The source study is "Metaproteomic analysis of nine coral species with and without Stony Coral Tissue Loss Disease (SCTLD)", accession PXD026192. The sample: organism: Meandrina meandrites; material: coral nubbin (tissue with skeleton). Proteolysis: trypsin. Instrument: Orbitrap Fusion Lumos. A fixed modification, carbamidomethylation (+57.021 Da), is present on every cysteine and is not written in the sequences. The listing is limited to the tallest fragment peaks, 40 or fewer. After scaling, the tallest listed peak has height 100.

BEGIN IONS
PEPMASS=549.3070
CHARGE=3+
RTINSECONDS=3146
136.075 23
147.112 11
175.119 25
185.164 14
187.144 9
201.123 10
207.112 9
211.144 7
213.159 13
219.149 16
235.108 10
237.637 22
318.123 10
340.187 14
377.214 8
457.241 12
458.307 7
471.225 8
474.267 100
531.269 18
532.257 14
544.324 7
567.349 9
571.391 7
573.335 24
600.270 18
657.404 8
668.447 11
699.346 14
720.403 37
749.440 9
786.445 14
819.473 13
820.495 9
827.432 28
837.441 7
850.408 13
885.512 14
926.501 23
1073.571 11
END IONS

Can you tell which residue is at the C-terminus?
The residue is arginine (R).

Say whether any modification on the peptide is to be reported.
No, there is none to report.

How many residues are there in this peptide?
14 residues long.

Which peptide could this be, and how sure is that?
KVPELMEVFVPTTR (prob. 99%)

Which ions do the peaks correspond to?
y4 474.267, y6 720.403, b7 827.432, y1 175.119, y5 573.335, b8 926.501, y4++ 237.637, PELME internal 600.270, PEL internal 340.187, y7 819.473, y4-NH3 457.241, b9 1073.571, b5 567.349, y3 377.214, PELM internal 471.225, b2-NH3 211.144

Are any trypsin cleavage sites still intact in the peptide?
Cleavage did not occur after K1; the total is 1.

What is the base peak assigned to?
You are looking at y4 at m/z 474.267, which corresponds to the last 4 residues (PTTR), charge 1+.